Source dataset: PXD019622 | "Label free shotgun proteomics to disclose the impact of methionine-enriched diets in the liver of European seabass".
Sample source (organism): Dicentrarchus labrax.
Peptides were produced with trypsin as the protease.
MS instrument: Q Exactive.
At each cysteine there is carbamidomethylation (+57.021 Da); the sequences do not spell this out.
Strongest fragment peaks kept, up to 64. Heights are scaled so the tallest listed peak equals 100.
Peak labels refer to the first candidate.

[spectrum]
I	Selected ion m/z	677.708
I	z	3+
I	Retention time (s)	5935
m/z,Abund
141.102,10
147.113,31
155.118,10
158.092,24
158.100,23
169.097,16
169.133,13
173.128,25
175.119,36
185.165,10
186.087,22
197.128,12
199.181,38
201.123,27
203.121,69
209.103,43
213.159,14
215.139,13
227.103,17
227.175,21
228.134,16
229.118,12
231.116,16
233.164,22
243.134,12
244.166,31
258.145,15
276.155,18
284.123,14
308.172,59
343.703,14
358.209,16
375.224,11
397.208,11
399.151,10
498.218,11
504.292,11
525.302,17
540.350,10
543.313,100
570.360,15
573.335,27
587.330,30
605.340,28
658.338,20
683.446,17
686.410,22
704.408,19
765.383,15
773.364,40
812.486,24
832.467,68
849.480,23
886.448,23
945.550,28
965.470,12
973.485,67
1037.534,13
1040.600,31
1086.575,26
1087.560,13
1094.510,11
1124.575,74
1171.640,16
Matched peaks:
internal PA-CO	141.102
y1	147.113
internal PA	169.097
internal VP-CO	169.133
internal VT-CO	173.128
internal VP	197.128
internal LL-CO	199.181
internal VT	201.123
b2	209.103
internal LL	227.175
internal VQ	228.134
internal ID	229.118
y2-H2O	258.145
y2	276.155
internal DPA	284.123
b3	308.172
b7-H2O(2+)	343.703
y3	375.224
internal PAVE	397.208
internal DDPA	399.151
b5	504.292
y5-H2O	525.302
y5	543.313
b11(2+)	573.335
b6-H2O	587.330
b6	605.340
y6	658.338
b7	704.408
y7	773.364
b8	832.467
y8	886.448
b9	945.550
y9	973.485
y10	1086.575
Possible identities:
1. AHVPVTVQLLSIDDPAVEK 0.99